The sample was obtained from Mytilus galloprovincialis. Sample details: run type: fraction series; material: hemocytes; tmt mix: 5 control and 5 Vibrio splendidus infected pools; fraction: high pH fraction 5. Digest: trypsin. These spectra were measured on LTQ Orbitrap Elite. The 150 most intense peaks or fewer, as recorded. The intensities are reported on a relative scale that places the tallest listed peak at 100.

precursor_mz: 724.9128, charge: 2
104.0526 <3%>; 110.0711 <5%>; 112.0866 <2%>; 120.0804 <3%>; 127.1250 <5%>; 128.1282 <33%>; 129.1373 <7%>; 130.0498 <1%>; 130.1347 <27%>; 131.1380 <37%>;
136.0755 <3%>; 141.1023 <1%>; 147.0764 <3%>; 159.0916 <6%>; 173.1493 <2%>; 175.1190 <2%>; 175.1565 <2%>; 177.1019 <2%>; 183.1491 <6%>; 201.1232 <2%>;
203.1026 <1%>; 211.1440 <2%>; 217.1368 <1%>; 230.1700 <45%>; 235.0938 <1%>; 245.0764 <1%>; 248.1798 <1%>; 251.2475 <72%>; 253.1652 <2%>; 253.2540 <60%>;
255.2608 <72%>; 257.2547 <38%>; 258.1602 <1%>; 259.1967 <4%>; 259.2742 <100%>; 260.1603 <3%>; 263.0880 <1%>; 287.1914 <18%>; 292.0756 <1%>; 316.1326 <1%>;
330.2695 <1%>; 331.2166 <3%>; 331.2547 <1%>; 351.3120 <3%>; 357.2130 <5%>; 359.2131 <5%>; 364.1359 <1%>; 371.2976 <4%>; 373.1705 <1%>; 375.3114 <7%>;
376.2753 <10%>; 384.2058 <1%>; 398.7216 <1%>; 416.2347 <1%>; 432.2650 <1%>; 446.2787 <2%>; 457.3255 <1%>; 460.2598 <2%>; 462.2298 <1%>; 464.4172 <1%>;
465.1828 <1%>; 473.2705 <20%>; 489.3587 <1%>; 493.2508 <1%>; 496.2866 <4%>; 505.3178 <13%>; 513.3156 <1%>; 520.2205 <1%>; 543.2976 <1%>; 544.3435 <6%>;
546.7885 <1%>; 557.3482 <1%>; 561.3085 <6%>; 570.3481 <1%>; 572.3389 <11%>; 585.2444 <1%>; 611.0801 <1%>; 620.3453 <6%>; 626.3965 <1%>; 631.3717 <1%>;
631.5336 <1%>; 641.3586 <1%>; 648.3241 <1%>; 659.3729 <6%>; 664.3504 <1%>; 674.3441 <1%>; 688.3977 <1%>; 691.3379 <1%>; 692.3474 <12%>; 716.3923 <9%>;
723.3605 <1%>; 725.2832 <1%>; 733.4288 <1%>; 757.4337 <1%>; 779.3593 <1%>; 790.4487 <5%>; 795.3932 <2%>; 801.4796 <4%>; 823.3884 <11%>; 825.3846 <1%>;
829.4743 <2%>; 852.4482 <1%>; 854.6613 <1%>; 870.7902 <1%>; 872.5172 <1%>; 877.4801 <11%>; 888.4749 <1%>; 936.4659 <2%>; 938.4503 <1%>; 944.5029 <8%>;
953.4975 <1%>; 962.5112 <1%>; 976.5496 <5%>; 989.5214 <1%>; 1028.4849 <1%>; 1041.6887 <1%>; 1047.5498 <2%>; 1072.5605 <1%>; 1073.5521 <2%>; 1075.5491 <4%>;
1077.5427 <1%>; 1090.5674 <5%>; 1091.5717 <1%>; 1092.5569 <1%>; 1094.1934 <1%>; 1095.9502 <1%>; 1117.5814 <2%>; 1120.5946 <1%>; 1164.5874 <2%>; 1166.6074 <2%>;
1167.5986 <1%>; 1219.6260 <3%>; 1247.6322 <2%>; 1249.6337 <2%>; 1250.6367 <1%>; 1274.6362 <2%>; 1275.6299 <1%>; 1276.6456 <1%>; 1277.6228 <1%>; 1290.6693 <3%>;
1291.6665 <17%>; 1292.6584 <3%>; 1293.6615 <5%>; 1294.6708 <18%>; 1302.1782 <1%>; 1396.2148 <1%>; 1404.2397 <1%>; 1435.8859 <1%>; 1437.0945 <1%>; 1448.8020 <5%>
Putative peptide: (+229.16)-GWVSGIDEK(+229.16) (high, 99%)
PTMs: a TMT 6/10/11-plex tag on the N-terminus and a TMT 6/10/11-plex tag on K9 | Chemical formula: C60[13C]8H107N13[15N]2O19 | Calculated mass: 1447.8077 Da | Matched intensity: 34% | Bonds covered: 8 of 8 | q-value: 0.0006 | Stretches of unproven order: none
Annotation: 376.28 y(1); 505.32 y(2); 620.35 y(3); 733.43 y(4); 790.45 y(5); 877.48 y(6); 976.55 y(7); 287.19 b(1); 473.27 b(2); 572.34 b(3); 659.37 b(4); 716.39 b(5); 829.47 b(6); 944.50 b(7); 1073.55 b(8); 641.36 b(4)-H2O; 259.20 a(1); 544.34 a(3); 631.37 a(4); 688.40 a(5); 801.48 a(6); 159.09 imm. W; 230.17 whole tag; 127.13 reporter ion; 128.13 reporter ion; 129.14 reporter ion; 130.13 reporter ion; 131.14 reporter ion
Likely co-fragmented peptide: (+229.16)-ETTMMIRPLQ [z=2] - 147.08 y(1); 260.16 y(2); 357.21 y(3); 460.26 b(2); 513.32 y(4); 561.31 b(3); 626.40 y(5); 692.35 b(4); 757.43 y(6); 823.39 b(5); 888.47 y(7); 936.47 b(6); 989.52 y(8); 1090.57 y(9)